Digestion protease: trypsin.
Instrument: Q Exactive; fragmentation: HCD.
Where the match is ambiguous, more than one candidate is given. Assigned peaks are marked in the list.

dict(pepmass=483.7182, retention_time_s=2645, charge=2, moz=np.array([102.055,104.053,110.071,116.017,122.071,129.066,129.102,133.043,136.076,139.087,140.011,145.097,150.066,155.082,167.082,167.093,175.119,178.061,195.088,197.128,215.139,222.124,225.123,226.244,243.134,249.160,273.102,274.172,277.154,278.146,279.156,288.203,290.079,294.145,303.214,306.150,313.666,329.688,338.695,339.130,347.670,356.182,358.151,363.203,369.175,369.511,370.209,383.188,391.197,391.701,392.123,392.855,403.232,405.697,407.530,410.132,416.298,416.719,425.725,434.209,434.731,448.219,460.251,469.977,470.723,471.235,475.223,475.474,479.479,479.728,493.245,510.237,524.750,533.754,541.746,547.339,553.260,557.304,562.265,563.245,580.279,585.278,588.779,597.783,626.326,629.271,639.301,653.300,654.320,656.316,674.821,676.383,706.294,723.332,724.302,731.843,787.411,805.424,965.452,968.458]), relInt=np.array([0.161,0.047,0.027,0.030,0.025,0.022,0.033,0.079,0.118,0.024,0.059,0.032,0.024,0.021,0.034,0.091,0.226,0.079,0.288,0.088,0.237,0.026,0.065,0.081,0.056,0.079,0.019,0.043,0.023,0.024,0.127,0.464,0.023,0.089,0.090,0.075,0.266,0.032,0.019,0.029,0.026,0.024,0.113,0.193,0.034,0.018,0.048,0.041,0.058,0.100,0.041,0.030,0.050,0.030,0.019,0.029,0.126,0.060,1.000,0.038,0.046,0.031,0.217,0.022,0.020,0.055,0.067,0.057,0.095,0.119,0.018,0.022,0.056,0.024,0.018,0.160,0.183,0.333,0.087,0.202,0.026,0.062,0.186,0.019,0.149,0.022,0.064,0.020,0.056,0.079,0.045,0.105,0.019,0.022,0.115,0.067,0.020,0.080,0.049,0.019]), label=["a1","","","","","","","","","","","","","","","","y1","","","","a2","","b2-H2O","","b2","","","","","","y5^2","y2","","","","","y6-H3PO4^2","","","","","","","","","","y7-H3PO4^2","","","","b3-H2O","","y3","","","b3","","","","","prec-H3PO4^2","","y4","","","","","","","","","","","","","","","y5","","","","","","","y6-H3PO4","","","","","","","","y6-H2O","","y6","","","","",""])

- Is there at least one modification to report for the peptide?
  Yes, the following: phosphorylation on S3.

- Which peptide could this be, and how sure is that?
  {"EIS(+79.97)PGDIR": 0.99}

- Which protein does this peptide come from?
  Protein EMSY-LIKE 3 (EML3, F4K2F0), residues 272 to 279.

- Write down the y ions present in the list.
  y1, y2, y3, y4, y5 and y6.